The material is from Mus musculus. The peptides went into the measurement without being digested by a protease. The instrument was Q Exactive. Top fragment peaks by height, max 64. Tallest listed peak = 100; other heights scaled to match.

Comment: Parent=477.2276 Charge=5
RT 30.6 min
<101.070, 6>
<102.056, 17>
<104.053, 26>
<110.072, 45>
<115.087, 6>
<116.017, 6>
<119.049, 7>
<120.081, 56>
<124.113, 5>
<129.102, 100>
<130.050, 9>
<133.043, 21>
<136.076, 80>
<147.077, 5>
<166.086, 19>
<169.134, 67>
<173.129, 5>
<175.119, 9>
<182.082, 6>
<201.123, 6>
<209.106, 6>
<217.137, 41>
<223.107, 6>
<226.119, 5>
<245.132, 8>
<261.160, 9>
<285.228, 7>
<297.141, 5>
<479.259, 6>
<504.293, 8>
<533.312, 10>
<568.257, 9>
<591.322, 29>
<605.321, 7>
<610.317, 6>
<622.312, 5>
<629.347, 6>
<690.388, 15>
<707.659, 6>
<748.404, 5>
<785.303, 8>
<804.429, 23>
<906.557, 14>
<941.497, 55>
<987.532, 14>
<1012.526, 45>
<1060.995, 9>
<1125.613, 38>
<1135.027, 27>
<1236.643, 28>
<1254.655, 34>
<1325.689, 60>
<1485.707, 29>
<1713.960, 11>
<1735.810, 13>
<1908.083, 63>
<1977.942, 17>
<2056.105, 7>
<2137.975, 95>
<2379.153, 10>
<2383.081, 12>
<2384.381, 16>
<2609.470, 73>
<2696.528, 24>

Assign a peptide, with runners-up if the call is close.
LMC[Carbamidomethyl]NKSYC[Carbamidomethyl]AEIAHNVSSKNR [confident, 99%]

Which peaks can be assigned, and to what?
m/z 2137.975: y18
m/z 136.076: imm Y
m/z 1325.689: y12
m/z 941.497: y8
m/z 110.072: imm H
m/z 1012.526: y9
m/z 217.137: a2
m/z 1125.613: y10
m/z 1254.655: y11
m/z 1485.707: y13
m/z 591.322: y5
m/z 1236.643: y11-H2O
m/z 1135.027: y19(2+)
m/z 104.053: imm M
m/z 804.429: y7
m/z 133.043: imm C(cam)
m/z 102.056: imm E
m/z 1977.942: y17
m/z 690.388: y6
m/z 1735.810: y15
m/z 175.119: y1
m/z 1060.995: y18-NH3(2+)
m/z 504.293: y4
m/z 245.132: b2